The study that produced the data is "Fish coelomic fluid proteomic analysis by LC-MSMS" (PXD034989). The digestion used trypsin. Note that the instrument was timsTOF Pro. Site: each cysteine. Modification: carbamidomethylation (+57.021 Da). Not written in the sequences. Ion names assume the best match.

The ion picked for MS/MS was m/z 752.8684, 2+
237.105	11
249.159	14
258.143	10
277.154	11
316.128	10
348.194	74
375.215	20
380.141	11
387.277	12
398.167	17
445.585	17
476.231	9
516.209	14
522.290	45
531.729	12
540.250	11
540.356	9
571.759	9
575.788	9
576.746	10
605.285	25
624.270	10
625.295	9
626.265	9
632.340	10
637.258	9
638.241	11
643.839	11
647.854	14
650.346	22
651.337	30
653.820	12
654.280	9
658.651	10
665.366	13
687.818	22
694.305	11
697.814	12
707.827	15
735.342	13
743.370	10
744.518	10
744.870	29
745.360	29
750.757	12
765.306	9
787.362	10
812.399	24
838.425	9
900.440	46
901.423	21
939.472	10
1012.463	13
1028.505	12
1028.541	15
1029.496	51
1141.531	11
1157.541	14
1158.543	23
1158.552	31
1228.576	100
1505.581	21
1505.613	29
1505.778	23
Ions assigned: 522.290 -> y4+; 650.346 -> y5+; 900.440 -> y7+; 1028.505 -> y8+; 1157.541 -> y9+; 1228.576 -> y10+; 277.154 -> b2+; 348.194 -> b3+; 605.285 -> b5+; 258.143 -> y2-H2O+; 632.340 -> y5-H2O+; 687.818 -> y11-NH3++; 249.159 -> a2+
Leading candidate: LYAEQSYQFVEK, firm
Mods: none; Error: -1.5 ppm; Bond coverage: 6 of 11; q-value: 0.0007; Measured neutral mass: 1503.722 Da; Order not fixed by the main ion series: L1-Y2, S6-Y7, F9-K12